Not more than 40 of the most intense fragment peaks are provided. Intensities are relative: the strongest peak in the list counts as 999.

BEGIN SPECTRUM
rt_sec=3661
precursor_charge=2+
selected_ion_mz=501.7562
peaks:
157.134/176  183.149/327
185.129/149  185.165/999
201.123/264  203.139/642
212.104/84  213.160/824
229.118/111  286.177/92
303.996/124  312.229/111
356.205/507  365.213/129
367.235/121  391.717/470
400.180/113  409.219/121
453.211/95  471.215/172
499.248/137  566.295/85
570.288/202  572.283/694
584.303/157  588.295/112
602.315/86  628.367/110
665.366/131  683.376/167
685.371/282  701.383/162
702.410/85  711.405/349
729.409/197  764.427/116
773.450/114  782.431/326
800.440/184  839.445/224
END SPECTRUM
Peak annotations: y(3) 409.219, y(4) 572.283, y(5) 685.371, y(6) 782.431, y(6)++ 391.717, y(7) 839.445, y(6)-H2O 764.427
Interpretation: YGPIYSFR (very strong)
Mods: none; Molecular formula: C49H67N11O12; Calculated mass: 1001.4971 Da; Mass error: +0.8 ppm; Share of listed intensity explained: 23%; Backbone bonds with an ion: 5 of 7; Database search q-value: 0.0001; Stretches of unproven order: S6-R8

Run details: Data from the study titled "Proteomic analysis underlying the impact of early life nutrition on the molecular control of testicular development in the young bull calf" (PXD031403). Species of origin: Bos taurus. The protease here was trypsin. Instrument and fragmentation method: Q Exactive, HCD.